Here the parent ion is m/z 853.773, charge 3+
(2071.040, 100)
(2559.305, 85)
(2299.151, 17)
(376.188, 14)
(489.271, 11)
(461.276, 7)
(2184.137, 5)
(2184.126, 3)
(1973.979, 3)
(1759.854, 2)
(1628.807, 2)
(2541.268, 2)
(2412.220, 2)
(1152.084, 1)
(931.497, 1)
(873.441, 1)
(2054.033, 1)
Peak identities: [(873.44, "y8"), (1628.81, "y15"), (1759.85, "y16 +M"), (1973.98, "y17 +K[+86.0368]"), (2071.04, "y18 +P"), (2184.13, "y19 +I"), (2299.15, "y20 +D"), (2412.22, "y21 +L"), (376.19, "b3 +FLD"), (489.27, "b4 +I"), (931.50, "b7 +PK[+86.0368]M"), (461.28, "a4"), (2559.31, "parent")]
Putative peptide: FLDIPK[+86.0368]MLDAEDIVGTARPDEK
Probability: 40%
Neutral mass: 2558.297 Da

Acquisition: Source species: Mus musculus. The sample: material: kidney. Digestion was done with trypsin. Mass spectrometer: timsTOF Pro. Multiply charged fragments may be listed at their singly charged m/z, since the data were charge-deconvoluted.